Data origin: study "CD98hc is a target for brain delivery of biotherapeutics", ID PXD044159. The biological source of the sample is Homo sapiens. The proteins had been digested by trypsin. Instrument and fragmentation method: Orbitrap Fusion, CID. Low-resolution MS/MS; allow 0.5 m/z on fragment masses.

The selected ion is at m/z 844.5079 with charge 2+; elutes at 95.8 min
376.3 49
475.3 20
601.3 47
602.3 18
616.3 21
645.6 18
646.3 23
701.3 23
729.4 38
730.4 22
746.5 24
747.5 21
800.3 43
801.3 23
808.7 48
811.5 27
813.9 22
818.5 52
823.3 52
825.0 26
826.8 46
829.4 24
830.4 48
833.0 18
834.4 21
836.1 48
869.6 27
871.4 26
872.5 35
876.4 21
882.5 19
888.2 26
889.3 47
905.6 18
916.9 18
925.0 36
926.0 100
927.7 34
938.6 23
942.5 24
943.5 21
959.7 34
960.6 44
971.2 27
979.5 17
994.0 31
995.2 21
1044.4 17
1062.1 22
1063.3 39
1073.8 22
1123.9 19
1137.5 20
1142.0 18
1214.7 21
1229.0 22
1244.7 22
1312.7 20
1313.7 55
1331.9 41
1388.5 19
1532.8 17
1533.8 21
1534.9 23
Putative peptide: (tmt)-SGAGNIAAATGLVK(tmt) - 0.99
Chemical formula: C68[13C]8H132N18[15N]2O22; Theoretical neutral mass: 1687.0034 Da; Matched intensity: 20%; Bond coverage: 8 of 13; Cleavage: one end was not made by the enzyme; Residues whose order the peaks leave open: S1-N5, G11-L12
Identified fragments:
376.3 49 y1
475.3 20 y2
601.3 47 none
602.3 18 none
616.3 21 b5
645.6 18 y4
646.3 23 none
701.3 23 a6
729.4 38 b6
730.4 22 b6 isotope
746.5 24 y5
747.5 21 none
800.3 43 b7
801.3 23 b7 isotope
808.7 48 none
811.5 27 none
813.9 22 none
818.5 52 none
823.3 52 none
825.0 26 none
826.8 46 none
829.4 24 none
830.4 48 none
833.0 18 none
834.4 21 none
836.1 48 none
869.6 27 none
871.4 26 b8
872.5 35 none
876.4 21 none
882.5 19 none
888.2 26 none
889.3 47 none
905.6 18 none
916.9 18 none
925.0 36 none
926.0 100 none
927.7 34 none
938.6 23 none
942.5 24 b9
943.5 21 none
959.7 34 y8
960.6 44 none
971.2 27 none
979.5 17 none
994.0 31 none
995.2 21 none
1044.4 17 none
1062.1 22 none
1063.3 39 none
1073.8 22 none
1123.9 19 none
1137.5 20 none
1142.0 18 none
1214.7 21 none
1229.0 22 none
1244.7 22 none
1312.7 20 b13
1313.7 55 none
1331.9 41 none
1388.5 19 none
1532.8 17 none
1533.8 21 none
1534.9 23 none